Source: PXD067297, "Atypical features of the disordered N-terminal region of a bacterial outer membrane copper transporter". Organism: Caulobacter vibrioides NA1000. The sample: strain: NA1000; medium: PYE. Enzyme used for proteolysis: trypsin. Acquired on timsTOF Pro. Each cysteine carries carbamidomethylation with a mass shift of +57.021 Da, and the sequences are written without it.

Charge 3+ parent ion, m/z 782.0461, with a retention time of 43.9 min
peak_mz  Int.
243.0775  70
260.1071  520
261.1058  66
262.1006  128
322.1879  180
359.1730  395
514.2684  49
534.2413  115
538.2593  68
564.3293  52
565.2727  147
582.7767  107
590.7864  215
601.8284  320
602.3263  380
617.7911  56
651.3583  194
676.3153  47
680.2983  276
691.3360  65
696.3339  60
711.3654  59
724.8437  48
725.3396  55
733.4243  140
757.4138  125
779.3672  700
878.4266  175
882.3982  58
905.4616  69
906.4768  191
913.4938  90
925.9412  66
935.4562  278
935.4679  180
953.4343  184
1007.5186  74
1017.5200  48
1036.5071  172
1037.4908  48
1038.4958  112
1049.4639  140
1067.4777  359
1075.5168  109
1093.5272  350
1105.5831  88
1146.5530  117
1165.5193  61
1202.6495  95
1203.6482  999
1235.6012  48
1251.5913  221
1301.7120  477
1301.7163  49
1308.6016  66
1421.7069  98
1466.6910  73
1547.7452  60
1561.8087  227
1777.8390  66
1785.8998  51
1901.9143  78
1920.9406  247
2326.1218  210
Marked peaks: 322.1879 -> y2, 534.2413 -> b9 2+, 538.2593 -> y10-H2O 2+, 565.2727 -> y4, 590.7864 -> b10 2+, 617.7911 -> b11-NH3 2+, 680.2983 -> y5, 696.3339 -> b13-H2O 2+, 724.8437 -> b14-H2O 2+, 725.3396 -> b14-NH3 2+, 779.3672 -> y6, 878.4266 -> y7, 882.3982 -> b7, 935.4562 -> y8, 953.4343 -> b8, 1036.5071 -> y9, 1049.4639 -> b9-H2O, 1067.4777 -> b9, 1075.5168 -> y10-H2O, 1093.5272 -> y10, 1146.5530 -> y11-H2O, 1251.5913 -> b11, 1466.6910 -> b14, 1547.7452 -> b15-H2O, 1561.8087 -> y15
Possible peptides:
* DFNYKDVANIAGTGVVDQDFR (prob. 99%)
Modified residues: none | Theoretical neutral mass: 2343.1131 Da | Explained intensity: 42% | Bond coverage: 13 of 20 | Protein match: Beta-barrel porin type 2 (CCNA_00162, A0A0H3C3X1) | Location: 194-214 | Residues the ladder does not order: D1-D6, Q18-D19, F20-R21
Likely also present: MQVPVTGDAVATLMK/2 at m/z 780.91, with 260.1071 -> b2, 359.1730 -> b3, 733.4243 -> y7, 1105.5831 -> y11, 1202.6495 -> y12, 1301.7120 -> y13